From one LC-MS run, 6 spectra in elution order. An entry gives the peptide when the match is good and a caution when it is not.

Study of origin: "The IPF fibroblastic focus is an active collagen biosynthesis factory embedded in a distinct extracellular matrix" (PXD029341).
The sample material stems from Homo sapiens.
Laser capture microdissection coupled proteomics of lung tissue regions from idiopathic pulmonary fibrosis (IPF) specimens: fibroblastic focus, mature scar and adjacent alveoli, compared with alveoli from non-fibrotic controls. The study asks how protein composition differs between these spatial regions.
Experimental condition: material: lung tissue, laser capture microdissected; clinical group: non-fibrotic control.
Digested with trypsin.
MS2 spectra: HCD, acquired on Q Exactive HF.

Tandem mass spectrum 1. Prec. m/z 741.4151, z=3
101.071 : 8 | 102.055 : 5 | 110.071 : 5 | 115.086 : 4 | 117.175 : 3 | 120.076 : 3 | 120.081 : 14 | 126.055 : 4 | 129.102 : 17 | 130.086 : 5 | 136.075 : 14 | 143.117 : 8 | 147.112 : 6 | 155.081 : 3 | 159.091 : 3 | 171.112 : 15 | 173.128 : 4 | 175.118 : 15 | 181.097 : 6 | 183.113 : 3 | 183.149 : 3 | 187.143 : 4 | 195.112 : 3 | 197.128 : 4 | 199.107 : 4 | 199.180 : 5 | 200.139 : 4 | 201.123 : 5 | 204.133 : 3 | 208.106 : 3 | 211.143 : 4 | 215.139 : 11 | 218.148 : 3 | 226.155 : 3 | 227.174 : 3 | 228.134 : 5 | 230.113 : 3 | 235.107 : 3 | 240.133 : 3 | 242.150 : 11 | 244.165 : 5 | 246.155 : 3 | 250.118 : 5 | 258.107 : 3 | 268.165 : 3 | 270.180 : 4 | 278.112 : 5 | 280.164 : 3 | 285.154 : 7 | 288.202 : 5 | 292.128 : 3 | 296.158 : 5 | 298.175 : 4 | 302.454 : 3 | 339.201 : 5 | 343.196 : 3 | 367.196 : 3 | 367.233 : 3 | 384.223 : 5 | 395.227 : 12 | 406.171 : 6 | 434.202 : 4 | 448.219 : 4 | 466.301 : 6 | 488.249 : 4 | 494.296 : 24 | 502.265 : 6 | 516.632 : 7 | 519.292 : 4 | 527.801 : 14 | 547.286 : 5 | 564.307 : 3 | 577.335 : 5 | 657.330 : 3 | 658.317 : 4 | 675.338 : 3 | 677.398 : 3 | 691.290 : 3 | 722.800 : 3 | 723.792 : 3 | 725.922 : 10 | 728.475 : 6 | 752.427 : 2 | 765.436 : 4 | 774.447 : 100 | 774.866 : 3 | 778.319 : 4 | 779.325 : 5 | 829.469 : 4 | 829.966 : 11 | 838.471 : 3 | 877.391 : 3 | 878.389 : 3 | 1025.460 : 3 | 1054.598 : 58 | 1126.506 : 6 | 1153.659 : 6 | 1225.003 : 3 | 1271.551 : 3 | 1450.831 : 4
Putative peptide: VGINYQPPTVVPGGDLAK[+14.0157]VQR
Match confidence: 80%
Other candidates: n/a
Measured neutral mass: 2221.223 Da
Annotated peaks:
mz,ion
175.118,y1
728.475,y6
1054.598,y10
527.801,y10 2+
1153.659,y11
577.335,y11 2+
677.398,y13 2+
1450.831,y14
725.922,y14 2+
774.447,y15 2+
838.471,y16 2+
270.180,b3
384.223,b4
547.286,b5
675.338,b6
519.292,y10-NH3 2+
765.436,y15-H2O 2+
829.469,y16-H2O 2+
829.966,y16-NH3 2+
367.196,b4-NH3
657.330,b6-H2O
658.317,b6-NH3
129.102,a2
143.117,internal GI-CO
155.081,internal PG
171.112,internal GI
173.128,internal TV-CO
181.097,internal PT-H2O
183.113,internal TV-H2O
195.112,internal PP
197.128,internal VP
199.107,internal PT
200.139,internal IN-CO
201.123,internal TV
228.134,internal IN
250.118,internal NY-CO
278.112,internal NY
280.164,internal PTV-H2O
285.154,internal GIN
292.128,internal YQ
296.158,internal PPT
298.175,internal PTV
395.227,internal PPTV
406.171,internal NYQ
448.219,internal GINY
494.296,internal PPTVV
101.071,imm. Q
136.075,imm. Y

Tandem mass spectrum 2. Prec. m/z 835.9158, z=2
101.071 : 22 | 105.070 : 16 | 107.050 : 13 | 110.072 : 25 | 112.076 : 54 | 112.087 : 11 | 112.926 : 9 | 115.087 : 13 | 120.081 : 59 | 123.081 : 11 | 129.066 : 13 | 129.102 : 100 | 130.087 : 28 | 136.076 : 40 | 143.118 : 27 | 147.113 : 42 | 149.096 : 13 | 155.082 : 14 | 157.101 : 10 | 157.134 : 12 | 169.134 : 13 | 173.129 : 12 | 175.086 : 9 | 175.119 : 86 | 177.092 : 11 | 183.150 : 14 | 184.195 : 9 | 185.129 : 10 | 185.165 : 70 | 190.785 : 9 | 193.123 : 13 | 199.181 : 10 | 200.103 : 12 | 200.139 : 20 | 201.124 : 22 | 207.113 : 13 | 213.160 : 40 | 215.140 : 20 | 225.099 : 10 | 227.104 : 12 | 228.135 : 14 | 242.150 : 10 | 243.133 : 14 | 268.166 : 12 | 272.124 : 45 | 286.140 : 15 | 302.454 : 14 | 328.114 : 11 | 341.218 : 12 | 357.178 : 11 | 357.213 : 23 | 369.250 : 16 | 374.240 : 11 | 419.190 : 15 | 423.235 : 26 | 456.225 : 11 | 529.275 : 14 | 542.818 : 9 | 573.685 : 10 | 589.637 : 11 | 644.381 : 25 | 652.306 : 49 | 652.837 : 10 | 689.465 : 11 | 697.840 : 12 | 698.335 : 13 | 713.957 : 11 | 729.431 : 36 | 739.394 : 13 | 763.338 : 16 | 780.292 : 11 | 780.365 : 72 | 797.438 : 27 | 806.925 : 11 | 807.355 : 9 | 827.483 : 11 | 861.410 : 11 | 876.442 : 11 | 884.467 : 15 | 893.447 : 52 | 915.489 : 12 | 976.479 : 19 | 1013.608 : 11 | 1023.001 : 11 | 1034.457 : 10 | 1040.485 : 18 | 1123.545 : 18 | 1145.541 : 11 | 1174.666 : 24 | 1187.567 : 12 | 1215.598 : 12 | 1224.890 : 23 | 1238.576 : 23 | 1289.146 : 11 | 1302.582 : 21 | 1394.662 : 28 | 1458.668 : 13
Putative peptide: VIK[+27.9949]DFM[+15.9949]IQGGDFTR
Match confidence: 90%
Other candidates: n/a
Calculated monoisotopic mass: 1669.8134 Da
Organism: Homo sapiens
Measured neutral mass: 1669.817 Da
Annotated peaks:
mz,ion
175.119,y1
423.235,y3
652.306,y6
780.365,y7
893.447,y8
1040.485,y9
1302.582,y11
1458.668,y12
213.160,b2
369.250,b3
698.335,b12 2+
763.338,y7-NH3
1238.576,y11-CH4SO
185.165,a2
419.190,internal K[+27.9949]DF
101.071,imm. Q
112.087,imm. R-NH3
120.081,imm. F

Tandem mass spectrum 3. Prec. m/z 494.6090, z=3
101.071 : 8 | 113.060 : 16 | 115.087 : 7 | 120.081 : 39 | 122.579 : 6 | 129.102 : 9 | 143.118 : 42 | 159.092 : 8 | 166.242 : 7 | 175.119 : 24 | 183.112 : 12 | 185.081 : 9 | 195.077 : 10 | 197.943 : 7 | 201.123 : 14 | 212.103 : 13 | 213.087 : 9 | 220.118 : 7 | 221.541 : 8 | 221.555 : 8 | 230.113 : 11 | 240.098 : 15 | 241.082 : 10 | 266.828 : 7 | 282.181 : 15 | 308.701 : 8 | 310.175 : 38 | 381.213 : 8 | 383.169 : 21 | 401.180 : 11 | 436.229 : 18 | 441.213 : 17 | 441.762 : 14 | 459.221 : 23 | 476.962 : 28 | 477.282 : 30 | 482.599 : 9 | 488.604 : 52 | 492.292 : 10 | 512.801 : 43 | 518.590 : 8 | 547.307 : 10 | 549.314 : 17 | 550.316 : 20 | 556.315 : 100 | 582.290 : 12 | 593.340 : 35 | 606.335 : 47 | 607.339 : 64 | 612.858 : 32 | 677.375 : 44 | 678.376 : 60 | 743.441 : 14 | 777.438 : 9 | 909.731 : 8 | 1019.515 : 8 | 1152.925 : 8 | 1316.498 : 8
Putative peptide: QEISAAFK[+14.0157]TLFGR
Match confidence: 90%
Other candidates: n/a
Calculated monoisotopic mass: 1480.8038 Da
Organism: Homo sapiens
Measured neutral mass: 1480.805 Da
Annotated peaks:
mz,ion
175.119,y1
492.292,y4
593.340,y5
441.762,y7 2+
477.282,y8 2+
512.801,y9 2+
556.315,y10 2+
612.858,y11 2+
677.375,y12 2+
547.307,y10-H2O 2+
240.098,b2-H2O
241.082,b2-NH3
582.290,b6-H2O
101.071,a1
230.113,a2
488.604,prec-H2O 3+
183.112,internal IS-H2O
201.123,internal IS
120.081,imm. F

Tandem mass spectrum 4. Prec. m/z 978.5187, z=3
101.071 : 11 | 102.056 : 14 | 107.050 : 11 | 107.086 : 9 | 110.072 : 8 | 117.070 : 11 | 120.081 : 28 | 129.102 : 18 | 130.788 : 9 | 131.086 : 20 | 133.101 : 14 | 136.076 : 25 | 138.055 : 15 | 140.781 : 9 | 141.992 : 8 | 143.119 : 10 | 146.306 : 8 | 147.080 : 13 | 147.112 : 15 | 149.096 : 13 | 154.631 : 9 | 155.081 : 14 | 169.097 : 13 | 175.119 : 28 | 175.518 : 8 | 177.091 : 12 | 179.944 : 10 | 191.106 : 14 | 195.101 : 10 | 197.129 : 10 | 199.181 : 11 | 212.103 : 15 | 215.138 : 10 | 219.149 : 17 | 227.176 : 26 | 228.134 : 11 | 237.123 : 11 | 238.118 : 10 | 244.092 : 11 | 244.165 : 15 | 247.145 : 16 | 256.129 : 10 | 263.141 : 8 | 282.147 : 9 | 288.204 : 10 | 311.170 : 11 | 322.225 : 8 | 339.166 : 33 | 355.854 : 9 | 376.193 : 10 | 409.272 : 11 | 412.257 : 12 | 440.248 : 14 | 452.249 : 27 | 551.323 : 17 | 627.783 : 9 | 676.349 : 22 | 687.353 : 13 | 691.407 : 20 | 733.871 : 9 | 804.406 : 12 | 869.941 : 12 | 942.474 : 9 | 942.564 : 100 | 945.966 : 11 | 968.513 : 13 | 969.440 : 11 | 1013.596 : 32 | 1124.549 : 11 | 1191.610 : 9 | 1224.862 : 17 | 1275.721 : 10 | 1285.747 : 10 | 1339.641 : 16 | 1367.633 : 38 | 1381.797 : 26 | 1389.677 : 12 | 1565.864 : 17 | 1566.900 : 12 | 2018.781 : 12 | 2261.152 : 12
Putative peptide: VFSYM[+15.9949]DRQPNLPSPGTLAPTTLQGVVK via the M+1 peak
Match confidence: 70%
Other candidates: VFSYMDRQP[+15.9949]NLPSPGTLAPTTLQGVVK via the M+1 peak [20%]
Organism: Homo sapiens
Measured neutral mass: 2932.534 Da (M+1 peak)
Annotated peaks (top candidate):
mz,ion
147.112,y1
942.564,y9
1013.596,y10
1381.797,y14
691.407,y14 2+
1565.864,y16
247.145,b2
627.783,b10 2+
1367.633,b11
129.102,y1-H2O
219.149,a2
1339.641,a11
238.118,internal PGT-H2O
256.129,internal PGT
282.147,internal PSP
339.166,internal PSPG
440.248,internal PGTLA
101.071,imm. Q
120.081,imm. F
136.076,imm. Y

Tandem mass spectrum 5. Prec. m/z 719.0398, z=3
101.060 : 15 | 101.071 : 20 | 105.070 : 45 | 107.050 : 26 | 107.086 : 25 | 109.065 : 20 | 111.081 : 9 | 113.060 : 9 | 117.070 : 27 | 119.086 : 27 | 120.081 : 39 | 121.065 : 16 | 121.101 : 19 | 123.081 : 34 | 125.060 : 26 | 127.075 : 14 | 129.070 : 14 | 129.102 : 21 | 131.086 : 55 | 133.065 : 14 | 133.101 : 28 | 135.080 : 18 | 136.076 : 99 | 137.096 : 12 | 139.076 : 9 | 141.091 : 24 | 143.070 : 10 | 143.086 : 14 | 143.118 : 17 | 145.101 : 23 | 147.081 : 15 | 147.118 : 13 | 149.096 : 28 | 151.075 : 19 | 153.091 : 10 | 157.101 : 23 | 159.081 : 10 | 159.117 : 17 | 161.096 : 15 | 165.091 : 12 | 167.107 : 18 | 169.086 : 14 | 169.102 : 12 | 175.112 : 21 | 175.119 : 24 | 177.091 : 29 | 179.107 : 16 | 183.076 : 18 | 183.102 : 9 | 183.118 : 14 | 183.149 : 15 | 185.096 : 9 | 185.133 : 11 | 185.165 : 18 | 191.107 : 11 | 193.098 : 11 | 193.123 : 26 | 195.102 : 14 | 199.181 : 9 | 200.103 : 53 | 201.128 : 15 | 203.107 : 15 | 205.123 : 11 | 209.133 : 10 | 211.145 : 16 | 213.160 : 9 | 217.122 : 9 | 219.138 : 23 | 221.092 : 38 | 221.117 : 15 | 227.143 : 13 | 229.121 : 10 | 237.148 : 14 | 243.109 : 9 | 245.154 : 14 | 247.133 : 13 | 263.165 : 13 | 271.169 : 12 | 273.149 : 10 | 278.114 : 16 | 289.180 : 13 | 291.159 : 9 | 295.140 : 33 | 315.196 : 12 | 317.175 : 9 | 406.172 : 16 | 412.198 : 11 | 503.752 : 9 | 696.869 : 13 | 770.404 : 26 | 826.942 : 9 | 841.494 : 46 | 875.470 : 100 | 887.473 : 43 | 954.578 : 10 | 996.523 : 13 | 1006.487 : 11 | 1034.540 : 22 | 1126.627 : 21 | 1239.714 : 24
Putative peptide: YGGQPLFSEK[+14.0157]FPTLWSGAR
Match confidence: 75%
Other candidates: YGGQPLFSE[+14.0157]KFPTLWSGAR [15%]
Organism: Homo sapiens
Measured neutral mass: 2154.098 Da
Annotated peaks (top candidate):
mz,ion
175.119,y1
887.473,y8
1034.540,y9
696.869,y12 2+
770.404,y13 2+
826.942,y14 2+
875.470,y15 2+
996.523,y18 2+
221.092,b2
278.114,b3
406.172,b4
193.098,a2
243.109,internal GGQ
101.071,imm. Q
120.081,imm. F
136.076,imm. Y

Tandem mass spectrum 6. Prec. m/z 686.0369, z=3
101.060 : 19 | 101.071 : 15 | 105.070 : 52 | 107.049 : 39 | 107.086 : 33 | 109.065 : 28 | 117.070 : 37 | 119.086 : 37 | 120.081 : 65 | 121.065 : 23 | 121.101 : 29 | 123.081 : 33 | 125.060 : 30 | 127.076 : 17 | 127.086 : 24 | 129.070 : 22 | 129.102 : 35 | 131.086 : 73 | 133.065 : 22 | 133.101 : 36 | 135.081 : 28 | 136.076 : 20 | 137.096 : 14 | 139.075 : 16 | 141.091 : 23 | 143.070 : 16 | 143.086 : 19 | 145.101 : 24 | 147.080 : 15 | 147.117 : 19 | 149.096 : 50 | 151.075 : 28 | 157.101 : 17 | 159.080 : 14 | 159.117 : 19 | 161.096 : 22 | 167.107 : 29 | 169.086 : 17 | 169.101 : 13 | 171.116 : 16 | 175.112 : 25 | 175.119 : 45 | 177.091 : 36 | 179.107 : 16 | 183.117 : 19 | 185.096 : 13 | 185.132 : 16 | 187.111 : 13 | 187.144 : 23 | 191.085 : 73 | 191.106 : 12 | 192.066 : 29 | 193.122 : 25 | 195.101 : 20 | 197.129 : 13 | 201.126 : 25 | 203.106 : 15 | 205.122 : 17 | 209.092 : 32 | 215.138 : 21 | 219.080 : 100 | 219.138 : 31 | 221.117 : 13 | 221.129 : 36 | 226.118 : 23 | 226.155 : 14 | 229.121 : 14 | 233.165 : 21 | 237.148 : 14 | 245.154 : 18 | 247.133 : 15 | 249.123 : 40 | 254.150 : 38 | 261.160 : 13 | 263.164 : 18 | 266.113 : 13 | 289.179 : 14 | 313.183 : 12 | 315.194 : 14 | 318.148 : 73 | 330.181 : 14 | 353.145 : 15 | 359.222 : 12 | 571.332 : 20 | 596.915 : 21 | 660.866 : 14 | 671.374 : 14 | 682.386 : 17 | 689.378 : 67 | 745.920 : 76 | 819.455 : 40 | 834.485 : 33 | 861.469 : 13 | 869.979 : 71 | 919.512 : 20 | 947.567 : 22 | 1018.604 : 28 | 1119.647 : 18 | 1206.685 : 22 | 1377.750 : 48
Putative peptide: M[+15.9949]AVTFIGNSTAIQELFK[+14.0157]R
Match confidence: 70%
Other candidates: M[+15.9949]AVTFIGNSTAIQE[+14.0157]LFKR [15%]
Organism: Homo sapiens
Measured neutral mass: 2055.089 Da
Annotated peaks (top candidate):
mz,ion
175.119,y1
159.117,y2 2+
834.485,y6
947.567,y7
1018.604,y8
1119.647,y9
1206.685,y10
660.866,y11 2+
1377.750,y12
689.378,y12 2+
745.920,y13 2+
819.455,y14 2+
869.979,y15 2+
919.512,y16 2+
219.080,b2
318.148,b3
861.469,y15-NH3 2+
254.150,b3-CH4SO
191.085,a2
101.071,imm. Q
120.081,imm. F